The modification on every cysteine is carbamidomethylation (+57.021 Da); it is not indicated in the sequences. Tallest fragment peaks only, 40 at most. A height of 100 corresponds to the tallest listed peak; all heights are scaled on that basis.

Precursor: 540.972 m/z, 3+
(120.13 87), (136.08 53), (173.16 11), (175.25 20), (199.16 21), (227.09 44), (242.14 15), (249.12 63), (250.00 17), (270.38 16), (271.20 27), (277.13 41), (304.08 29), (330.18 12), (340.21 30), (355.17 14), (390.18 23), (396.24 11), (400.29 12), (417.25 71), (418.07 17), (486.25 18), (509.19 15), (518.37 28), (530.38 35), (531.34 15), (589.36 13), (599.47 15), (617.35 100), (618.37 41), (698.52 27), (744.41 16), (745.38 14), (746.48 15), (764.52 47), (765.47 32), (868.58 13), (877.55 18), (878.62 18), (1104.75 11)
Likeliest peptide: YILQPEIFSILER [0.99]
Mods: none
Monoisotopic mass: 1619.8923 Da
Share of listed intensity explained: 66%
Cleavages seen: 10 of 12
Protein: UTP--glucose-1-phosphate uridylyltransferase (galU, A0A2N9AP30)
Location: 210-222
Precursor neutral mass: 1619.894 Da
Peak assignments: 120.13 -> imm. F, 136.08 -> imm. Y, 175.25 -> y1+, 249.12 -> a2+, 277.13 -> b2+, 304.08 -> y2+, 390.18 -> b3+, 400.29 -> y3-NH3+, 417.25 -> y3+, 418.07 -> y3+ M+1, 518.37 -> b4+, 530.38 -> y4+, 531.34 -> y4+ M+1, 599.47 -> y5-H2O+, 617.35 -> y5+, 618.37 -> y5+ M+1, 744.41 -> b6+, 746.48 -> y6-H2O+, 764.52 -> y6+, 877.55 -> y7+

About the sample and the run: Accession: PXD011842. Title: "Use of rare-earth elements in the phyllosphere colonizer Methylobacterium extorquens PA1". Organism: Methylorubrum extorquens PA1. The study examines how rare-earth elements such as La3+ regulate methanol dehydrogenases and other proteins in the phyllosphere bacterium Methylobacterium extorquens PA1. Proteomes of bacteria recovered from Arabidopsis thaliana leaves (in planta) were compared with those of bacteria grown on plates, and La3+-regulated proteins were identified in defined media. Recorded for this sample: strain: PA1; material: bacterial cells. Digestion protease: trypsin. Instrument: Orbitrap Fusion (fragmentation by HCD). Fragment m/z values are accurate only to about 0.5.